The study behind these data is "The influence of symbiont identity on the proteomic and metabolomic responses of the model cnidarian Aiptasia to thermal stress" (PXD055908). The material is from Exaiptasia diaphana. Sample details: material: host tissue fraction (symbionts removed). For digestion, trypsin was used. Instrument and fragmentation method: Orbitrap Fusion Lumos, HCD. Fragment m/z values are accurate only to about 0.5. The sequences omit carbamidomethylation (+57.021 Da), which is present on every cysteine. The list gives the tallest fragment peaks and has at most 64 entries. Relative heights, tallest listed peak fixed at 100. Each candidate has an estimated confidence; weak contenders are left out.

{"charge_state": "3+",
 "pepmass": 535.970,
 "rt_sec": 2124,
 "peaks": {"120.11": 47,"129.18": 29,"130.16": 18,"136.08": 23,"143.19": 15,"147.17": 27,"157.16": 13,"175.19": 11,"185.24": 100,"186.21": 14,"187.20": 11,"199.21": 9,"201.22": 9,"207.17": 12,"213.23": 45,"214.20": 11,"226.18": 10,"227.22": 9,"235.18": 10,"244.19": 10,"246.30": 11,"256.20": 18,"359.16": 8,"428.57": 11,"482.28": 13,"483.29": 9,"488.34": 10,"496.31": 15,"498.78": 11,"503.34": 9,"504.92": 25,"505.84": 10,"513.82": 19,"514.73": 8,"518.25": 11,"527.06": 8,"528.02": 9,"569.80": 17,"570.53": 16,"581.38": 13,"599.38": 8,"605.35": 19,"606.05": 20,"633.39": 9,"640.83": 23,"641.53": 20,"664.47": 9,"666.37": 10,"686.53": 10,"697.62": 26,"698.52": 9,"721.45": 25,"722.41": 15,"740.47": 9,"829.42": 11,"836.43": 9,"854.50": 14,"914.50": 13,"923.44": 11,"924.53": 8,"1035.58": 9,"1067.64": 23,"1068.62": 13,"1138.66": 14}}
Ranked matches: {"IVLAAAGGVNHDELVK": "firm"}
Modified residues: none | Elemental formula: C71H120N20O22 | Calculated monoisotopic mass: 1604.8886 Da | Backbone bonds with an ion: 11 of 15 | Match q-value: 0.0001 | From protein: Mitochondrial-processing peptidase subunit beta (A0A913XHY2) | Position in protein: 236-251 | Observed mass: 1604.888 Da
Matched peaks:
- 129.18: y1-H2O
- 147.17: y1
- 185.24: a2
- 213.23: b2
- 246.30: y2
- 359.16: y3
- 488.34: y4
- 569.80: y11^2
- 605.35: y12^2
- 640.83: y13^2
- 697.62: y14^2
- 721.45: b15-H2O^2
- 740.47: y6
- 854.50: y7
- 1067.64: y10
- 1068.62: y10 13C
- 1138.66: y11